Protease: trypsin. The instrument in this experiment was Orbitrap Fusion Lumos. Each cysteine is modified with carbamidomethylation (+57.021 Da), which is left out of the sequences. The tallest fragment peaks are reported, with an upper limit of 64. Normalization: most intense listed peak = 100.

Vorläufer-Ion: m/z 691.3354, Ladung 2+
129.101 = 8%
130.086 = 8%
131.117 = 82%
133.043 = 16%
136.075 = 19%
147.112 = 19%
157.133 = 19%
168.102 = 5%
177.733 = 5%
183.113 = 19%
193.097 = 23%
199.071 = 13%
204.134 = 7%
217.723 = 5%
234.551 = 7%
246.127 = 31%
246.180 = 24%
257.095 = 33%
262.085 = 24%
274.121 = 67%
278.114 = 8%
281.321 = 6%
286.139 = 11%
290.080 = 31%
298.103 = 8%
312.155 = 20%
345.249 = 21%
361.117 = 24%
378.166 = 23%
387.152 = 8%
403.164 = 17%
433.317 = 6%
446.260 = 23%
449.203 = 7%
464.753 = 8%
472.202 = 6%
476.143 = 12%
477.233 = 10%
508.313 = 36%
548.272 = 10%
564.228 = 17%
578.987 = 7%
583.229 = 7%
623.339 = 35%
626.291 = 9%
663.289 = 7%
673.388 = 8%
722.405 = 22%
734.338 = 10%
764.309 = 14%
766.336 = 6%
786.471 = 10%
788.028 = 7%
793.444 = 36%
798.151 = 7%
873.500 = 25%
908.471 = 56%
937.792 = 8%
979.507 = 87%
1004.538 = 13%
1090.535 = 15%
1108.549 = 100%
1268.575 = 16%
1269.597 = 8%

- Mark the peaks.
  {"y1": 147.112, "y2": 246.180, "y3": 345.249, "y4": 508.313, "y5": 623.339, "y6": 722.405, "y7": 793.444, "y8": 908.471, "y9": 979.507, "y10": 1108.549, "y11": 1268.575, "b2": 274.121, "b3": 403.164, "y1-H2O": 129.101, "y1-NH3": 130.086, "y10-H2O": 1090.535, "a2": 246.127, "int. CE-CO": 262.085, "int. DAV": 286.139, "int. CE": 290.080, "int. CEA": 361.117, "int. VDY": 378.166, "int. EADA": 387.152, "int. AVDY": 449.203, "int. CEAD": 476.143, "int. VDYV": 477.233, "Imm-C(cam)": 133.043, "Imm-Y": 136.075}

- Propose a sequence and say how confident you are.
  LCEADAVDYVVK
Certainty: 99%
Probable co-eluting peptide: GYGTMSILNPTTK (2+), giving b3 278.114, y4 446.260, y6 673.388, y7 786.471, y8 873.500, y9 1004.538